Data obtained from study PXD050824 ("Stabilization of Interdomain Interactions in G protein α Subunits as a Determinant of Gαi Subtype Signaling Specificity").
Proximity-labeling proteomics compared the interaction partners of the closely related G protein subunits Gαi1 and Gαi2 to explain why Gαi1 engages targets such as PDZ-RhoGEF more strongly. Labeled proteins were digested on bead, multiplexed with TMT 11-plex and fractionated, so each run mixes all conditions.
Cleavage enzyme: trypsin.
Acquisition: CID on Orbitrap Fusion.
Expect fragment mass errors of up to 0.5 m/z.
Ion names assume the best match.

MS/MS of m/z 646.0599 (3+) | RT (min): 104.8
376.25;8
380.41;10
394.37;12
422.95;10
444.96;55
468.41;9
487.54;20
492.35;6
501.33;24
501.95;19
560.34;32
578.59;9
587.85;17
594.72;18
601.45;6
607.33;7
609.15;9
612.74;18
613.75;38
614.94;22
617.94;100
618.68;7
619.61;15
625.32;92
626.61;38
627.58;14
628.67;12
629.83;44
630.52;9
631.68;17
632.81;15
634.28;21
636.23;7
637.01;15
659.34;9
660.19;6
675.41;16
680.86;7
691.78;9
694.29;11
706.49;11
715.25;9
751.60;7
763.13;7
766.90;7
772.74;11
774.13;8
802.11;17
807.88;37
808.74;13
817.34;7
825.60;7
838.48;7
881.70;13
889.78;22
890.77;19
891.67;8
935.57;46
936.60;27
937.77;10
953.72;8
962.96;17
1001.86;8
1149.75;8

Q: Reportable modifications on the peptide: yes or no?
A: Yes, the peptide carries a TMT 6/10/11-plex tag on the N-terminus and a TMT 6/10/11-plex tag on K1.

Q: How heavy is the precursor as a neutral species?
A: Computed: 1935.158 Da. Method: (m/z − 1.00728) × 3.

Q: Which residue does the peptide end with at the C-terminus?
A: Arginine, written R.

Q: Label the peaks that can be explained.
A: 607.33 y5, 694.29 y6 +S, 751.60 y7 +G, 838.48 y8 +S, 935.57 y9 +P, 468.41 y9 2+, 1149.75 y11 +TI, 625.32 y12 2+ +V, 675.41 y13 2+ +T, 394.37 b3 2+ +[TMT6plex]-K[TMT6plex]TV, 444.96 b4 2+ +T, 1001.86 b5 +I, 501.33 b5 2+, 772.74 b11 2+, 807.88 b12 2+ +A, 881.70 b13 2+ +F, 376.25 y7 2+ or y3-NH3, 936.60 y9 M+1

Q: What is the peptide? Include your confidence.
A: [TMT6plex]-K[TMT6plex]TVTIPSGSTLAFR
Probability correct: 99%

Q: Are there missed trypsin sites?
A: Missed cleavages: 1; C-terminal to K1.

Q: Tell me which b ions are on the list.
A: b3, b4, b5, b11, b12 and b13.